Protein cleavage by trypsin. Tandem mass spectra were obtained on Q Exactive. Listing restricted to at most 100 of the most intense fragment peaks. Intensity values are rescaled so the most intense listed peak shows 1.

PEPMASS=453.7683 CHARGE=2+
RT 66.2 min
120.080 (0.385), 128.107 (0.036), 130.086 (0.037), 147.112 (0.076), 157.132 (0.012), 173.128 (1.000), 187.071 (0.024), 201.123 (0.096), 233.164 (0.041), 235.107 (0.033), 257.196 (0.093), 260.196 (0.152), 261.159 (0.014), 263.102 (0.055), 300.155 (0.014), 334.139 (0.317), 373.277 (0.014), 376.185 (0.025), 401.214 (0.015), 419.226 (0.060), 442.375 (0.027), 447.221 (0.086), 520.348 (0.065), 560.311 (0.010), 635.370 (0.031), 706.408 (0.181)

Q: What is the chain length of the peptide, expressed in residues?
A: Residue count: 8.

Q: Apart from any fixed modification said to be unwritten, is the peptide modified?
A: No, none to report.

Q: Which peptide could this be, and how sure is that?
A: SLADFILK, probability 99%

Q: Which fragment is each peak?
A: 173.13 [a2], 120.08 [Imm-F], 334.14 [internal ADF], 706.41 [y6], 260.20 [y2], 201.12 [b2], 447.22 [internal LADF], 147.11 [y1], 520.35 [y4], 263.10 [internal DF], 233.16 [internal FI-CO], 130.09 [y1-NH3], 235.11 [internal DF-CO], 635.37 [y5], 376.19 [internal DFI], 187.07 [internal AD], 261.16 [internal FI], 373.28 [y3], 300.16 [internal LAD]

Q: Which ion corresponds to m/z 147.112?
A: m/z 147.112 is y1: the last residue (K), charge 1+.

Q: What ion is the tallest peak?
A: That peak, m/z 173.128, is a2: the first 2 residues (SL), charge 1+, minus CO.

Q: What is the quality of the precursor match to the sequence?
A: Theoretical m/z = 453.7684, thus error = -0.2 ppm.

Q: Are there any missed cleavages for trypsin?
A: No site was missed.